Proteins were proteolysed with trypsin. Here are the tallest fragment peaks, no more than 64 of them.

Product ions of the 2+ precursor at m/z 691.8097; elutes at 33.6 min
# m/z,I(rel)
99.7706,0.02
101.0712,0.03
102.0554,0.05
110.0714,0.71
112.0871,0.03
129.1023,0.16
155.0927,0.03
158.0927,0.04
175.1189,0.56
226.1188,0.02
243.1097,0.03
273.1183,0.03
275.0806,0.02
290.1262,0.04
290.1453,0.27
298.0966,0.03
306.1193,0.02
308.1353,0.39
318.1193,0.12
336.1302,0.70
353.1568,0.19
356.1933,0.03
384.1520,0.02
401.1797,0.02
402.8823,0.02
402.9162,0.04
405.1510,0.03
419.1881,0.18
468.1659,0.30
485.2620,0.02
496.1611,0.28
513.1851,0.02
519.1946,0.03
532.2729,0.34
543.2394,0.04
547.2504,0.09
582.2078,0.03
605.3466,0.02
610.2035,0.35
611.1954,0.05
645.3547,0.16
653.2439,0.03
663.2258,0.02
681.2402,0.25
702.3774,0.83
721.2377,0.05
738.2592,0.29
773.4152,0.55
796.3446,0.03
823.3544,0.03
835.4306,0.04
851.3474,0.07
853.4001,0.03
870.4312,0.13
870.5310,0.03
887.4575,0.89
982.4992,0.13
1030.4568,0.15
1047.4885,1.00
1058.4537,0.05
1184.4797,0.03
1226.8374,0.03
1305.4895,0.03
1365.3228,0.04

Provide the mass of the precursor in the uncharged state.
The neutral mass is 1381.605 Da, from (m/z − 1.00728) × 2.

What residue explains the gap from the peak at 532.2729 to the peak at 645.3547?
Between the peaks lies a gap of 113.0818, matching leucine or isoleucine (L/I), for which the residue mass is 113.0841.

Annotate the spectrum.
m/z 175.1189: y1
m/z 290.1453: y2
m/z 419.1881: y3
m/z 532.2729: y4
m/z 645.3547: y5
m/z 702.3774: y6
m/z 773.4152: y7
m/z 887.4575: y8
m/z 1047.4885: y9
m/z 336.1302: b3
m/z 496.1611: b4
m/z 610.2035: b5
m/z 681.2402: b6
m/z 738.2592: b7
m/z 851.3474: b8
m/z 158.0927: y1-NH3
m/z 273.1183: y2-NH3
m/z 401.1797: y3-H2O
m/z 870.4312: y8-NH3
m/z 1030.4568: y9-NH3
m/z 318.1193: b3-H2O
m/z 663.2258: b6-H2O
m/z 721.2377: b7-NH3
m/z 308.1353: a3
m/z 468.1659: a4
m/z 582.2078: a5
m/z 653.2439: a6
m/z 823.3544: a8
m/z 243.1097: internal-NAG
m/z 275.0806: internal-C(+57.02)N
m/z 298.0966: internal-HC(+57.02)
m/z 356.1933: internal-NAGL
m/z 101.0712: imm. Q
m/z 102.0554: imm. E
m/z 110.0714: imm. H
m/z 112.0871: imm. R-NH3

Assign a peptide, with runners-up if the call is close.
(-17.03)-QSHC(+57.02)NAGLLEDR
Probability: 99%
Looks chimeric with: DGVQFTEGC(+57.02)IKK, charge 2, m/z 691.34; its peaks: b5 547.2504, y5 605.3466, y7 835.4306, y8 982.4992